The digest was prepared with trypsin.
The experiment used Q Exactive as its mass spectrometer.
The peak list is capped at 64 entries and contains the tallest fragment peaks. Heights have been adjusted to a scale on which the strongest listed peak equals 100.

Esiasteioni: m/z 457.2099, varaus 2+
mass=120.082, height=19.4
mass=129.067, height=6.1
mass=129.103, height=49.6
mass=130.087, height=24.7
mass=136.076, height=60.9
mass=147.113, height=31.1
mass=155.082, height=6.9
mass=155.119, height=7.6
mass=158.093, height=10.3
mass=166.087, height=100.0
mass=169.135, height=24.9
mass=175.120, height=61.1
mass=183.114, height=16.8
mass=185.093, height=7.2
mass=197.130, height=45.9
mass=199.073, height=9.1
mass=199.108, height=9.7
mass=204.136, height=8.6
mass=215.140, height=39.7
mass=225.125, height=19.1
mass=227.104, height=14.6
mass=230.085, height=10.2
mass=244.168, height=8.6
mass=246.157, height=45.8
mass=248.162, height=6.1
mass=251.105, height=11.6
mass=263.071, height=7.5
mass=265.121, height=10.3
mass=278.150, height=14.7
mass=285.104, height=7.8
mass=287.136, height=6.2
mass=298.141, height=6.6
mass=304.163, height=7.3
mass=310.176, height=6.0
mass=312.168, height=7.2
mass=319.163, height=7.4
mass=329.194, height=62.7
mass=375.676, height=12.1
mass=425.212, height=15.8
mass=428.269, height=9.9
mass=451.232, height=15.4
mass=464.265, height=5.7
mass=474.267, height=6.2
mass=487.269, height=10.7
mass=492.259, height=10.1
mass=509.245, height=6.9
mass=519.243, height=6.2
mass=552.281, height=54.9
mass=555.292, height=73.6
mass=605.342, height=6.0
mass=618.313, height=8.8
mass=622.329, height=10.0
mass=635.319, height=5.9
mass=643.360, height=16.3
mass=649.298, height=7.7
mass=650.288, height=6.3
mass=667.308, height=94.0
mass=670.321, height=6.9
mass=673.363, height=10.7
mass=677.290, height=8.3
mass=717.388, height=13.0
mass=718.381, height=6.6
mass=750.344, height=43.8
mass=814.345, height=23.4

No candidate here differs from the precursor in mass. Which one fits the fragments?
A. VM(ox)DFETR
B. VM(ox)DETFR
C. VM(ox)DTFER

Answer: C
A count of matched b and y ions gives 4 for A, 4 for B and 6 for C.

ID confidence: 0.99
Ions assigned: 175.120 = y1 +R, 304.163 = y2 +E, 451.232 = y3 +F, 552.281 = y4 +T, 667.308 = y5 +D, 814.345 = y6 +M(ox), 158.093 = y1-NH3, 287.136 = y2-NH3, 649.298 = y5-H2O, 650.288 = y5-NH3, 750.344 = y6-CH4SO, 183.114 = b2-CH4SO, 298.141 = b3-CH4SO, 425.212 = parent-CH4SO++, 120.082 = imm. F